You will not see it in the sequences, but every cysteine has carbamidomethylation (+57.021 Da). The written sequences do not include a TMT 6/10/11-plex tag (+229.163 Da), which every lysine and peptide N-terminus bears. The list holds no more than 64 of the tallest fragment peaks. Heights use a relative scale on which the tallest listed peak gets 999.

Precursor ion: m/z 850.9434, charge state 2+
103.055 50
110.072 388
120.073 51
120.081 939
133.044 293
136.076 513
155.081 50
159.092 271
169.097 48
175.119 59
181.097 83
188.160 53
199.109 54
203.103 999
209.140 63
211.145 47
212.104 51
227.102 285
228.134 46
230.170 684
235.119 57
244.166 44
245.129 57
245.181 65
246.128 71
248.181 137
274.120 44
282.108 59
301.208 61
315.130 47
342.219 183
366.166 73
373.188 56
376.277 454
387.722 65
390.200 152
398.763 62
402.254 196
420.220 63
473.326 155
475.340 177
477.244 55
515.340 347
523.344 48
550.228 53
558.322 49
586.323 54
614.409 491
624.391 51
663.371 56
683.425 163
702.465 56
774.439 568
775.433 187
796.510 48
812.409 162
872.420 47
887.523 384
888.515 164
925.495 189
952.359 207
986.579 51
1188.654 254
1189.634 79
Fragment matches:
203.103	y2
366.166	y3
301.208	b1
402.254	b2
515.340	b3
614.409	b4
774.439	b5
887.523	b6
1188.654	b9
246.128	int(CL-CO)
274.120	int(CL)
373.188	int(LVC)
120.081	immonium F
133.044	immonium C(cam)
136.076	immonium Y
230.170	whole tag
Match: ATLVCLVSDFYPS (near certain)
Calculated monoisotopic mass: 1699.8694 Da
Bond coverage: 9 of 12
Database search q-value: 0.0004
Peptide ends: one end was not made by the enzyme
Order taken from the database: V7-D9, P12-S13

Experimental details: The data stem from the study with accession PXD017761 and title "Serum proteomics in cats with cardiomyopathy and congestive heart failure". Source species: Felis catus. Experimental condition: material: serum. The sample was digested using trypsin. Acquisition was done on Q Exactive.